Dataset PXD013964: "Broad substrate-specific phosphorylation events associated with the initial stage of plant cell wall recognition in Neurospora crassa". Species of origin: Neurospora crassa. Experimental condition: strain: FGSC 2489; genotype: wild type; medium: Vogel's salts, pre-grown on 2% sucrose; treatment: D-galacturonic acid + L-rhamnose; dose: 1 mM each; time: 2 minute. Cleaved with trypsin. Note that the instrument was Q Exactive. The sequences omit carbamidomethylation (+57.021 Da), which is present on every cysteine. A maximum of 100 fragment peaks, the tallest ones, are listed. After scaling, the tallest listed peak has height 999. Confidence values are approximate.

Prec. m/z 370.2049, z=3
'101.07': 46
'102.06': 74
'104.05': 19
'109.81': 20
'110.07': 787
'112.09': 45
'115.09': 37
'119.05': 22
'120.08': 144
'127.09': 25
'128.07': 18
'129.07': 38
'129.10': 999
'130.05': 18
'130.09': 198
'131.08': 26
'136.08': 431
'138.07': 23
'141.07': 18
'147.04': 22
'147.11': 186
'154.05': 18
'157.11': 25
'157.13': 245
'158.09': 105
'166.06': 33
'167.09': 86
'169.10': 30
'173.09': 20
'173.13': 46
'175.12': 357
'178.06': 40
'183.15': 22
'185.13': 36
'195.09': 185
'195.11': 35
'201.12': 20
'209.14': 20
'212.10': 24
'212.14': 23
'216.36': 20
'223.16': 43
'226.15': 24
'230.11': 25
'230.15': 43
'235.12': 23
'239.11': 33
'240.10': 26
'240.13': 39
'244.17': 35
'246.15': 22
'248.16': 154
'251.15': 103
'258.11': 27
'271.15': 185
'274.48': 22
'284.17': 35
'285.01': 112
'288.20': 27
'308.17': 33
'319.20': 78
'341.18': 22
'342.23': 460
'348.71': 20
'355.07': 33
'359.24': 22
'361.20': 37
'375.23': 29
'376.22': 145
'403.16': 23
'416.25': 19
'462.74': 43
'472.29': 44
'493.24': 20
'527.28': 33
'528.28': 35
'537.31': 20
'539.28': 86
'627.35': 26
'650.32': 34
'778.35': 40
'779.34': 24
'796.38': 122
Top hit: ALKEQYGATK - near certain, 99%
Modified residues: none
Theoretical neutral mass: 1107.5924 Da
Precursor mass error: +0.4 ppm
Intensity explained: 42%
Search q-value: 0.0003
Protein match: Dienelactone hydrolase (NCU07127, Q7S6C5)
Species: Neurospora crassa
Residues whose order the peaks leave open: A1-L2, E4-Q5
Peak annotations: 147.11 = y1, 248.16 = y2, 319.20 = y3, 376.22 = y4, 539.28 = y5, 796.38 = y7, 462.74 = y8(2+), 185.13 = b2, 129.10 = y1-H2O, 130.09 = y1-NH3, 230.15 = y2-H2O, 650.32 = y6-NH3, 157.13 = a2, 212.10 = int. GAT-H2O, 230.11 = int. GAT, 101.07 = immonium Q, 102.06 = immonium E, 136.08 = immonium Y